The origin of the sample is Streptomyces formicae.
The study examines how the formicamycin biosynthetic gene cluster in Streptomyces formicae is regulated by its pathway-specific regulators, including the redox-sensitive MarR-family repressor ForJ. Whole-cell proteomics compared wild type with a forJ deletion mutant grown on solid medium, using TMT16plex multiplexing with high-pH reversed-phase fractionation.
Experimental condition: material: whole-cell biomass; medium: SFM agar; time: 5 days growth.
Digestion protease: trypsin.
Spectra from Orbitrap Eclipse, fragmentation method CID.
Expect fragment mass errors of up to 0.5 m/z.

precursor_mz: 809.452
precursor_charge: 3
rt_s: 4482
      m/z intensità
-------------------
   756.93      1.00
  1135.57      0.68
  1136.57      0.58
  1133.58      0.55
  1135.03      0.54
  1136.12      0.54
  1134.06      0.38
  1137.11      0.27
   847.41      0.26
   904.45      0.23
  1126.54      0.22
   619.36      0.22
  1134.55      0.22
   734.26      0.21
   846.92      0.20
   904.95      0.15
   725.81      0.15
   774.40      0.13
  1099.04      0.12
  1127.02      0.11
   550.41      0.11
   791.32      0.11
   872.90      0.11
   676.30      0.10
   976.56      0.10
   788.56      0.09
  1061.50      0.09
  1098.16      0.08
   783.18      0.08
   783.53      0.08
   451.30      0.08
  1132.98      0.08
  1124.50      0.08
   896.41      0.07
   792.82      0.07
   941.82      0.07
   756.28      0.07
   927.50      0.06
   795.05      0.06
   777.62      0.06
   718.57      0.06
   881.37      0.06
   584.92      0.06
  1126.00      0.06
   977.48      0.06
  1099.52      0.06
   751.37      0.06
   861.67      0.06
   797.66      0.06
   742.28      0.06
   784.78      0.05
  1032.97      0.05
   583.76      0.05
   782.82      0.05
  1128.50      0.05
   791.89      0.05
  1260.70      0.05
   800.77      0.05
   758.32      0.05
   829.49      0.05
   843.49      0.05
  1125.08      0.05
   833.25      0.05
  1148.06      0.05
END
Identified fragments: {"y12++": 847.41, "y13++": 904.45, "b16++": 1126.54, "b4": 619.36, "b5": 734.26, "b9++": 725.81, "b11++": 872.90, "b8++": 676.30, "y8": 976.56, "b12++": 941.82, "y8 isotope": 977.48, "y11": 1260.70, "y7": 829.49}
Best match: (tmtpro)-GAADDK(tmtpro)GQVFFHTLGVR (confident)
PTMs: a TMTpro tag on the N-terminus and a TMTpro tag on K6; Elemental formula: C97[13C]14H174N26[15N]4O30; Theoretical neutral mass: 2425.3363 Da; Neutral mass: 2425.334 Da; Order taken from the database: G1-D4, G7-Q8, T13-V16